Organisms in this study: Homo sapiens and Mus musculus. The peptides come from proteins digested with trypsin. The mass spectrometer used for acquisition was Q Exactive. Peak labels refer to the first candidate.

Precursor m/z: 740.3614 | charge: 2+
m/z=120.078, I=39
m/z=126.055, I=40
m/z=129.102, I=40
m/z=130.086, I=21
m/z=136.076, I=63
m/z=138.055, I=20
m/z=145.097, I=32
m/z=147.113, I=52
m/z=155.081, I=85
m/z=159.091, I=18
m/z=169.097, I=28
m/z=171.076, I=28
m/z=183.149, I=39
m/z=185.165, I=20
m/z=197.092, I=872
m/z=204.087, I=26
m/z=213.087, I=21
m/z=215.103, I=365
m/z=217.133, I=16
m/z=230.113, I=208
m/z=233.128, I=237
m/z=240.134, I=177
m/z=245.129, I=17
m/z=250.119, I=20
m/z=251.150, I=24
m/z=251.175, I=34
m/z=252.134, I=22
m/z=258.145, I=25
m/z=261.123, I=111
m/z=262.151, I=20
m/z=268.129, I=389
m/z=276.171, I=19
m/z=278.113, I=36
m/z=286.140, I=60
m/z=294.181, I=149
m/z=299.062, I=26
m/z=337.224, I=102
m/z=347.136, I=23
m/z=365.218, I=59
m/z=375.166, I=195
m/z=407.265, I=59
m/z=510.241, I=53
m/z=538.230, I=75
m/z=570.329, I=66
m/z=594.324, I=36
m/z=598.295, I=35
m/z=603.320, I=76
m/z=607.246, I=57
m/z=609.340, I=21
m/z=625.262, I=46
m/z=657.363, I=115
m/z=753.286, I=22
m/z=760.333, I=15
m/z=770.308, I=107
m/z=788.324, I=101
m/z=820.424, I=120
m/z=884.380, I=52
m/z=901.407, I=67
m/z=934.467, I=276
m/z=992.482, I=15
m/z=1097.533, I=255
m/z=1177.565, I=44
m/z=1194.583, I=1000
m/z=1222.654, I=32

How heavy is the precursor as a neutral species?
1478.708 Da. Working: subtract the proton mass 1.00728 from the m/z, then multiply by 2.

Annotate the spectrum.
ion	m/z
y1 +K	147.11
y2 +F	294.18
y3 +I	407.27
y4 +Y	570.33
y5 +S	657.36
y6 +Y	820.42
y7 +N	934.47
y8 +Y	1097.53
y9 +P	1194.58
b2 +(ac)-AT	215.10
b3 +A	286.14
y1-H2O	129.10
y1-NH3	130.09
y2-H2O	276.17
y9-NH3	1177.57
b2-H2O	197.09
b3-H2O	268.13
a3	258.15
int AP	169.10
int PY-CO	233.13
int YN-CO	250.12
int PY	261.12
int YN	278.11
int PYN	375.17
int PYNY	538.23
int PYNYS	625.26
int PYNYSY	788.32
Y immonium	136.08

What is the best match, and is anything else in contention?
(ac)-ATAPYNYSYIFK
P(correct): 99%